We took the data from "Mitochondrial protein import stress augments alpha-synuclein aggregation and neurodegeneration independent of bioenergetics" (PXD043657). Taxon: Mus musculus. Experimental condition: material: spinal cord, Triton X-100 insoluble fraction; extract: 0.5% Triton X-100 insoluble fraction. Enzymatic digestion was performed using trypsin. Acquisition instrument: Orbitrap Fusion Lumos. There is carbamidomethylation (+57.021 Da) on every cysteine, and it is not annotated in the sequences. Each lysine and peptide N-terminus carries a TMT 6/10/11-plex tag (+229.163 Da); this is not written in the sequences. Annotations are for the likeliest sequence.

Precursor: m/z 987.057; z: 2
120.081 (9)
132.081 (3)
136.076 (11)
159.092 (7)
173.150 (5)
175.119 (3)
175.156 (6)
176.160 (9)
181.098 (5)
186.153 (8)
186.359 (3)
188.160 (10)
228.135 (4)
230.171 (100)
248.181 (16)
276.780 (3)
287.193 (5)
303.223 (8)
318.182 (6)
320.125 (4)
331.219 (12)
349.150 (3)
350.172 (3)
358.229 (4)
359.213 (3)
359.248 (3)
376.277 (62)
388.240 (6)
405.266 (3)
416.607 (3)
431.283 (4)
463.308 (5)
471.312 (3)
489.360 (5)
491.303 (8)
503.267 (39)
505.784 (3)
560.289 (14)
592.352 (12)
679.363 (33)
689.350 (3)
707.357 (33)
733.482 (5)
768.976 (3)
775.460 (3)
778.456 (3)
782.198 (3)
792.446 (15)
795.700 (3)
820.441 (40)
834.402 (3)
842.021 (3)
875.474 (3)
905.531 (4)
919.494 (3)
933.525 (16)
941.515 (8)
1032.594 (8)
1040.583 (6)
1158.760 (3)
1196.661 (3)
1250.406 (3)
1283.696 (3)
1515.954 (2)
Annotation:
| m/z | ion |
|---|---|
| 120.081 | F immonium |
| 136.076 | Y immonium |
| 230.171 | whole tag |
| 303.223 | a1 |
| 318.182 | internal GFL |
| 320.125 | internal DGF |
| 331.219 | b1 |
| 350.172 | internal VYS |
| 359.248 | y1-NH3 |
| 376.277 | y1 |
| 388.240 | b2 |
| 491.303 | y2 |
| 503.267 | b3 |
| 560.289 | b4 |
| 592.352 | y3 |
| 679.363 | a5 |
| 689.350 | b5-H2O |
| 707.357 | b5 |
| 778.456 | y5 |
| 792.446 | a6 |
| 820.441 | b6 |
| 905.531 | a7 |
| 933.525 | b7 |
| 941.515 | y6 |
| 1032.594 | b8 |
| 1040.583 | y7 |
Plausible peptides:
1. TGDGFLIVYSVTDK (0.99)
PTMs: only the fixed ones; Formula: C85[13C]8H147N17[15N]2O27; Calculated mass: 1972.0923 Da; Bonds covered: 12 of 13; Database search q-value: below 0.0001; From protein: Ras-related protein M-Ras (Mras, O08989); Taxon: Mus musculus; Neutral mass: 1972.099 Da; Residues whose order the peaks leave open: S10-V11